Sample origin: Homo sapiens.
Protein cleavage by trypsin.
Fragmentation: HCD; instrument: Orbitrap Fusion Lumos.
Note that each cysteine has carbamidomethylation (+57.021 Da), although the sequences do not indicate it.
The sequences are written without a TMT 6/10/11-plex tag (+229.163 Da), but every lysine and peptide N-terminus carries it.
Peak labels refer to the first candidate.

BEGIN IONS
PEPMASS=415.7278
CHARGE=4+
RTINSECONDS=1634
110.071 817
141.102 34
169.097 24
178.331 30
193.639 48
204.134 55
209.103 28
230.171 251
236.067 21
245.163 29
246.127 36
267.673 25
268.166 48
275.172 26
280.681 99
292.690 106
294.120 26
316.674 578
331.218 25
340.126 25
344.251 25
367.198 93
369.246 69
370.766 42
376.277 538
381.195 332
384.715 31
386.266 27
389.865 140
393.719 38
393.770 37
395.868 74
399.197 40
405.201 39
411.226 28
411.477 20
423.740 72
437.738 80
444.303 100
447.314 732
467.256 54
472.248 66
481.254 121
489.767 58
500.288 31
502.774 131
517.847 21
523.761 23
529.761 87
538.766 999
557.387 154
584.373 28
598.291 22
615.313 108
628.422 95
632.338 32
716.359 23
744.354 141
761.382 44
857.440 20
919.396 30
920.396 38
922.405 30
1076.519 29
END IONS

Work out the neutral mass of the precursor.
M = (m/z − 1.00728) × 4 = 1658.882 Da.

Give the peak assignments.
y1 376.277, y2 447.314, y3 584.373, y3 2+ 292.690, y5 2+ 393.719, b1 2+ 193.639, b3 632.338, b3 2+ 316.674, b4 761.382, b4 2+ 381.195, b5 2+ 437.738, b6 2+ 481.254, b7 1076.519, b7 2+ 538.766, b8 3+ 405.201, y5-H2O 2+ 384.715, b2-NH3 500.288, b3-NH3 615.313, b4-NH3 744.354, b5-NH3 857.440, b6-H2O 2+ 472.248, b7-H2O 2+ 529.761, b8-H2O 2+ 598.291, p-H2O 4+ 411.226, internal HA 209.103, internal SDH 340.126, H immonium 110.071, whole tag 230.171, p-H2O 4+ 13C 411.477

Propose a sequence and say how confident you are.
RMDEISDHAK
Match confidence: 99%
Alternative assignments: none in contention